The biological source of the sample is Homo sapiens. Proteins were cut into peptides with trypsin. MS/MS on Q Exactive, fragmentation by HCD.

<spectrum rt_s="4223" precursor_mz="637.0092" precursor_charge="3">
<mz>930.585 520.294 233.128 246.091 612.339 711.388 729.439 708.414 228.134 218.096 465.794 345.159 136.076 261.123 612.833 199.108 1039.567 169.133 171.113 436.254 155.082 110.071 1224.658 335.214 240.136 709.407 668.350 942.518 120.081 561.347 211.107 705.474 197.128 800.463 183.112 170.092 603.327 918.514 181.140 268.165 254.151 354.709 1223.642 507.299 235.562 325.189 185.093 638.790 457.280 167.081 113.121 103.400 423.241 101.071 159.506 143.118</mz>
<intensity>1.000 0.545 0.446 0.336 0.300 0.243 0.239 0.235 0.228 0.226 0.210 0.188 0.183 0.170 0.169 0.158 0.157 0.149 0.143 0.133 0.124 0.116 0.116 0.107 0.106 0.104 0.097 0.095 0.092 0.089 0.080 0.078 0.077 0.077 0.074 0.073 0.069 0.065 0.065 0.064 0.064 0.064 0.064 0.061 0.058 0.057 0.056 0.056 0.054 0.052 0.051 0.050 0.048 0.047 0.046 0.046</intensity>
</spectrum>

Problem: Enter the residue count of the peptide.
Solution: It has 17 residues.

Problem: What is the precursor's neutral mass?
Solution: In daltons, 1908.006, from (m/z − 1.00728) × 3.

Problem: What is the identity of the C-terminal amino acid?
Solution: Residue: arginine (R).

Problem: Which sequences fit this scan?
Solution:
#1 LNPYPTPSPPHPLYPGR[Label:13C(6)] (prob. 0.99)

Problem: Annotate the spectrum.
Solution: 520.294 = y9++, 612.339 = y11++, 711.388 = y13++, 708.414 = y6+, 228.134 = b2+, 136.076 = immonium Y, 1039.567 = y9+, 110.071 = immonium H, 335.214 = y3+, 668.350 = b6-H2O+, 942.518 = y8+, 211.107 = b2-NH3+, 603.327 = y11-H2O++, 181.140 = y1+, 354.709 = y6++, 325.189 = b3+, 423.241 = y7++

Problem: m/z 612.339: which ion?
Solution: m/z 612.339 represents y11++, namely the last 11 residues (PSPPHPLYPGR), charge 2+.